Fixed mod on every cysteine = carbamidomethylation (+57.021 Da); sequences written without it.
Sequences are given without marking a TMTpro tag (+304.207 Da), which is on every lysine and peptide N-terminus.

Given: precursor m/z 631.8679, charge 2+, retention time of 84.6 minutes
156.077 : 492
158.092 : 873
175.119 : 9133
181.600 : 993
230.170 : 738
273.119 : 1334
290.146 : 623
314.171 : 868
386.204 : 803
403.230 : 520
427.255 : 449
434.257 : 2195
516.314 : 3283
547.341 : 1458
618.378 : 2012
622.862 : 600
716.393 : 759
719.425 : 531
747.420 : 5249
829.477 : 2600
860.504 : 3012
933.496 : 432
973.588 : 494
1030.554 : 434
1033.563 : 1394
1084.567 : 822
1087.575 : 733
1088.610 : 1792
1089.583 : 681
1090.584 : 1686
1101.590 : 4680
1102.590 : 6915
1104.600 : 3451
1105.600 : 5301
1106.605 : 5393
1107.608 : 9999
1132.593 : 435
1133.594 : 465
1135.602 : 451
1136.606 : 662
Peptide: ELAELLDR
Match probability: 99%
Mods: only the fixed ones | Molecular formula: C49[13C]7H96N12[15N]2O18 | Mass error: +0.8 ppm | Matched intensity: 46% | Bond coverage: 7 of 7 | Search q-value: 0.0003 | Species: Mus musculus | Residues whose order the peaks leave open: none
Fragment assignments:
- 175.119: y1
- 290.146: y2
- 403.230: y3
- 516.314: y4
- 716.393: y6
- 829.477: y7
- 434.257: b1
- 547.341: b2
- 618.378: b3
- 747.420: b4
- 860.504: b5
- 973.588: b6
- 1088.610: b7
- 158.092: y1-NH3
- 273.119: y2-NH3
- 386.204: y3-NH3
- 719.425: a4
- 622.862: p-H2O^2+
- 314.171: int. LAE
- 427.255: int. LAEL

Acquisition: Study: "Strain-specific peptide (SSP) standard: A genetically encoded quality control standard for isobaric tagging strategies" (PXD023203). The sample under study is from Mus musculus. The sample: material: liver; mixed channels: liver from 8 mouse strains (129S1/SvImJ, A/J, C57BL/6J, CAST/EiJ, NOD/ShiLtJ, NZO/HlLtJ, PWK/PhJ, WSB/EiJ). The protein sample was treated with trypsin for digestion. Fragmentation was carried out by HCD, with Orbitrap Eclipse as the instrument.